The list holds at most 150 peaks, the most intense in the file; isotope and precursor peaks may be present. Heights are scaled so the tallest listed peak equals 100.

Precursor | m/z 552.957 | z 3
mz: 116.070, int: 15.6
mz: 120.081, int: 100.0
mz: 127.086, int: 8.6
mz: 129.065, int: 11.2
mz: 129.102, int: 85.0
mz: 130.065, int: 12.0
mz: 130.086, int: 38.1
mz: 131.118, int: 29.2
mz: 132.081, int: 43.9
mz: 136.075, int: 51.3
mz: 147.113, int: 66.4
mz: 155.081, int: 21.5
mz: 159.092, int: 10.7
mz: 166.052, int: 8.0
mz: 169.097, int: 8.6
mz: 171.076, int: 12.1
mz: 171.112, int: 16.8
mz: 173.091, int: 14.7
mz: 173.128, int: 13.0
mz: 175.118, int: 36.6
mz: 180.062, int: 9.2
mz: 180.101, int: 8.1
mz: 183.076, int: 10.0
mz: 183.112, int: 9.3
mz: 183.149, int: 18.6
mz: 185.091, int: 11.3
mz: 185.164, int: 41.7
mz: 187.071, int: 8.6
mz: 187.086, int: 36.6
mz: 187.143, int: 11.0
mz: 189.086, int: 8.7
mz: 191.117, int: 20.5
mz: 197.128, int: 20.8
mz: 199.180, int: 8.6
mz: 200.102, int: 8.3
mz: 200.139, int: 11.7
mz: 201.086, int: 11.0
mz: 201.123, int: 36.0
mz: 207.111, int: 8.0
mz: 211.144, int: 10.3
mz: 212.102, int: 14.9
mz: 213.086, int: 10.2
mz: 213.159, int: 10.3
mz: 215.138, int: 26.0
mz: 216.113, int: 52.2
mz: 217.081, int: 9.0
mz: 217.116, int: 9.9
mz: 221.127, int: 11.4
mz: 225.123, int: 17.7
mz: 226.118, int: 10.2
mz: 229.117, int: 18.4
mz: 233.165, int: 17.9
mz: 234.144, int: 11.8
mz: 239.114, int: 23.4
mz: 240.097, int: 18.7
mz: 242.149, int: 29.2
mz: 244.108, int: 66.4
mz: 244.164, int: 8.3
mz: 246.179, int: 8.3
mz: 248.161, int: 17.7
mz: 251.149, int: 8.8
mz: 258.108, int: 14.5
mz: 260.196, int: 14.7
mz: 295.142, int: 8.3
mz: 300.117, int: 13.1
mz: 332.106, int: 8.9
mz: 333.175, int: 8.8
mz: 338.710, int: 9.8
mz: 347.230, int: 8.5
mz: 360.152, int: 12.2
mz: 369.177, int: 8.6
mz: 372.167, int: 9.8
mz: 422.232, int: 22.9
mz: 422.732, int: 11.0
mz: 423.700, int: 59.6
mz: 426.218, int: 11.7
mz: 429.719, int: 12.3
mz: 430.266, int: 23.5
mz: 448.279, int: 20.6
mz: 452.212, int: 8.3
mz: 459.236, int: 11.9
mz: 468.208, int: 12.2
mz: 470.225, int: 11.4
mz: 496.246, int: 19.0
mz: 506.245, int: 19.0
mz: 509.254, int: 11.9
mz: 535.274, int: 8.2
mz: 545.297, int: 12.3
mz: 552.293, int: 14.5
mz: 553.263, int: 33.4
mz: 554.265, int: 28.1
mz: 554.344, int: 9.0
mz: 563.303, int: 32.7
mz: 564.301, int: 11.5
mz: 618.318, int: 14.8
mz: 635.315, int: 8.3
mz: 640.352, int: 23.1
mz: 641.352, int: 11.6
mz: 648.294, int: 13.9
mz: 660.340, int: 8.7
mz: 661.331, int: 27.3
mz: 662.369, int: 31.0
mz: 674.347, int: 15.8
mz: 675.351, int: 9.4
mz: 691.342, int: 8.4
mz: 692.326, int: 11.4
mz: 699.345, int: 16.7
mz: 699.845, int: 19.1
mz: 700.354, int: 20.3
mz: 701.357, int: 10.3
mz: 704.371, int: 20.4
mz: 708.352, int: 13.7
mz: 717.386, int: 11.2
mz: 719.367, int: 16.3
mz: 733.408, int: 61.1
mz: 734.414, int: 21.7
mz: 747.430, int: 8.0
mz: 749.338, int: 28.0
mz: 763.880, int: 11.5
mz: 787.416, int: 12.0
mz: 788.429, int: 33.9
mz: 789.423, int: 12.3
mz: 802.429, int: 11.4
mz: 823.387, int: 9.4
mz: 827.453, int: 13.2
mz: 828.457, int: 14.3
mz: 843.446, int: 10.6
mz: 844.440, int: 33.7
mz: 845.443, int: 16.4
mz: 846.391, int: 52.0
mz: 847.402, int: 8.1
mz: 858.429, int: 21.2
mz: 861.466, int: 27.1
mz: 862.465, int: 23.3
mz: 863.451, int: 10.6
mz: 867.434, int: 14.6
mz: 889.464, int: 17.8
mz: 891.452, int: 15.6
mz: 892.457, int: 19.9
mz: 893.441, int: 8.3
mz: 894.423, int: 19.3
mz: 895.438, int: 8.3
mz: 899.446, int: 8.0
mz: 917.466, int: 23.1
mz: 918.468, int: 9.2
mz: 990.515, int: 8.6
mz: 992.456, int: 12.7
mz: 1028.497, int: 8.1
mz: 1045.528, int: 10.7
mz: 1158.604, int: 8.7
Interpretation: LQQELQEAVREGEK
Match confidence: 99%
Modified residues: none | Formula: C69H117N21O26 | Intensity explained: 17% | Bonds covered: 9 of 13 | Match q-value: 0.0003 | Source protein: E3 ubiquitin protein ligase (rnf40, A0AB32U5A5) | Residues: 420-433 | Observed mass: 1655.849 Da | Order not shown by the fragments: L1-Q2, Q3-E4, R10-E11, G12-E13
Fragment ions: y1-H2O = 129.102; y1-NH3 = 130.086; y1 = 147.113; b2-NH3 = 225.123; b2 = 242.149; y3 = 333.175; y8²⁺ = 459.236; y5 = 618.318; y12-H2O²⁺ = 699.345; y12-NH3²⁺ = 699.845; y6-NH3 = 700.354; y6-NH3+i = 701.357; y12²⁺ = 708.352; y6 = 717.386; y13-NH3²⁺ = 763.880; y7 = 788.429; y8 = 917.466; y8+i = 918.468; y9-NH3 = 1028.497; y9 = 1045.528; y10 = 1158.604
Further peaks fit a co-eluting peptide: GWQAVDTTVK/2 at m/z 552.79, with b2 = 244.108; y2 = 246.179; y3 = 347.230; b3 = 372.167; y4 = 448.279; y5 = 563.303; y6 = 662.369; y7 = 733.408; y8 = 861.466

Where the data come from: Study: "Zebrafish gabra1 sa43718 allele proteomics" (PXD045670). The sample originates from Danio rerio. Experimental condition: material: whole brain homogenate. The digestion used trypsin. Mass spectrometer used: Q Exactive.